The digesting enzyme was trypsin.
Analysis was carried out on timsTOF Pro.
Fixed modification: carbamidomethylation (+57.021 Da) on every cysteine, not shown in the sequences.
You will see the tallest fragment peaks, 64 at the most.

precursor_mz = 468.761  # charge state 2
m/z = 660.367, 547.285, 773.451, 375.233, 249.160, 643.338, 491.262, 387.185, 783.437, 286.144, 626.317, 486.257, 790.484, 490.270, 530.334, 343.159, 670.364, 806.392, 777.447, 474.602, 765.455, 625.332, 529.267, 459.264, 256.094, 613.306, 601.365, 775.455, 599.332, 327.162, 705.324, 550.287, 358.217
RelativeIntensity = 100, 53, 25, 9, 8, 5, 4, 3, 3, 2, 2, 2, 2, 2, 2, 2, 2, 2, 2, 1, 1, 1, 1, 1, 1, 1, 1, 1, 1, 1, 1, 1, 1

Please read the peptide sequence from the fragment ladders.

Neutral mass 935.507 Da (precursor m/z 468.761, 2+).

Start at 19.018 (water plus a proton) and follow the y series from the C-terminus:
y(n) 375.233: +356.215 = residues left unassigned
y(n) 490.270: +115.037 = D
y(n) 547.285: +57.015 = G
y(n) 660.367: +113.082 = L/I
y(n) 773.451: +113.084 = L/I
Step from the final y ion to the whole peptide (MH+): 163.06 = Y

Partial sequence: YLLGD(356.215 Da). I and L are not distinguished.

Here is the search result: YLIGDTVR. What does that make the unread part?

Gap 356.215 -> TVR (356.217)
Calculated mass 935.508 Da; observed 935.507 Da.

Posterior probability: 0.99
Marked peaks:
y6 660.367
y5 547.285
y7 773.451
y3 375.233
a2 249.160
y6-NH3 643.338
internal IGDT 387.185
y4 490.270
y5-H2O 529.267